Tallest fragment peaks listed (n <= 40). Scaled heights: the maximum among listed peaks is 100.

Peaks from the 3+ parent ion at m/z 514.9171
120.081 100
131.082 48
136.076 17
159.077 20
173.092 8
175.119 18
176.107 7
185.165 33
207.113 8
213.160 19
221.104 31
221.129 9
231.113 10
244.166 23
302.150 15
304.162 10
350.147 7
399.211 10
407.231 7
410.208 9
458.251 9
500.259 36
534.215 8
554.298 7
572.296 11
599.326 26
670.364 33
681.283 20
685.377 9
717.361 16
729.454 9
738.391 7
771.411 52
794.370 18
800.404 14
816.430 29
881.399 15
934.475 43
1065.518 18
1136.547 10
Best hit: SAFTAMYTAVTSHR
Confidence in the match: 99%
PTMs: none | Precursor error: -0.1 ppm | Share of listed intensity explained: 55% | Cleavages seen: 10 of 13 | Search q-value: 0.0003 | Neutral mass: 1541.729 Da | Order taken from the database: S1-A2, F3-T4, S12-H13
Assignments:
120.081 100 imm. F
131.082 48 a2
136.076 17 imm. Y
159.077 20 b2
173.092 8 int TA
175.119 18 y1
176.107 7 ?
185.165 33 ?
207.113 8 ?
213.160 19 ?
221.104 31 ?
221.129 9 ?
231.113 10 ?
244.166 23 ?
302.150 15 ?
304.162 10 ?
350.147 7 ?
399.211 10 y3
407.231 7 ?
410.208 9 ?
458.251 9 ?
500.259 36 y4
534.215 8 ?
554.298 7 ?
572.296 11 ?
599.326 26 y5
670.364 33 y6
681.283 20 ?
685.377 9 ?
717.361 16 ?
729.454 9 ?
738.391 7 ?
771.411 52 y7
794.370 18 ?
800.404 14 ?
816.430 29 ?
881.399 15 ?
934.475 43 y8
1065.518 18 y9
1136.547 10 y10

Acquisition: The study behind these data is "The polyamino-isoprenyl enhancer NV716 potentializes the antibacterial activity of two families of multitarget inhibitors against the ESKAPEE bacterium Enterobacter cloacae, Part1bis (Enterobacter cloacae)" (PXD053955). Taxon: Enterobacter cloacae. The proteins underwent trypsin digestion. The instrument was Q Exactive Plus. Fragment peaks have been charge-reduced to 1+ wherever their charge could be determined.